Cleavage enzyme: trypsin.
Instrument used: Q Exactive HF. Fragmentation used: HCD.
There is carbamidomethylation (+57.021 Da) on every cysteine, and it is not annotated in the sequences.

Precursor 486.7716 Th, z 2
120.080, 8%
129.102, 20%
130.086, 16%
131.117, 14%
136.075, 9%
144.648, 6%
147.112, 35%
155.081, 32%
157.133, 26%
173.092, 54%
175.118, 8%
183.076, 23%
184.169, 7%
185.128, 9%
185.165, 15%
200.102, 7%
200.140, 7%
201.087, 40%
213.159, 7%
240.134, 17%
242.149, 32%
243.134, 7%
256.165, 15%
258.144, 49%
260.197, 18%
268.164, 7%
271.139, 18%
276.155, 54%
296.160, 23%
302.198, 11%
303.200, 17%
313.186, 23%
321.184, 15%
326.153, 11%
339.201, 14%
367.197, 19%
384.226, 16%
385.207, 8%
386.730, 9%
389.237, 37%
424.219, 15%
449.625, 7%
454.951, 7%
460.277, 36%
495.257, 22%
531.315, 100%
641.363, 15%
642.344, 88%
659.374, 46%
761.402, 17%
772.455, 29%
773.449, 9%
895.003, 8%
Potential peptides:
* EALQAAIEK: 99%
Modified residues: none; Chemical formula: C42H73N11O15; Mass error: -0.1 ppm; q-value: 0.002; Precursor neutral mass: 971.529 Da; Order not shown by the fragments: E1-A2
Annotation: 129.10 = y1-H2O+, 130.09 = y1-NH3+, 147.11 = y1+, 157.13 = int(AL-CO), 173.09 = a2+, 183.08 = b2-H2O+, 185.13 = int(AL), 200.10 = int(QA), 201.09 = b2+, 242.15 = int(LQ), 243.13 = int(IE), 256.17 = int(AAI), 258.14 = y2-H2O+, 271.14 = int(QAA), 276.16 = y2+, 296.16 = b3-H2O+, 313.19 = int(ALQ), 321.18 = y6-H2O++, 384.23 = int(ALQA), 385.21 = int(AAIE), 386.73 = y7++, 389.24 = y3+, 424.22 = b4-H2O+, 460.28 = y4+, 495.26 = b5-H2O+, 531.32 = y5+, 641.36 = y6-H2O+, 642.34 = y6-NH3+, 659.37 = y6+, 772.46 = y7+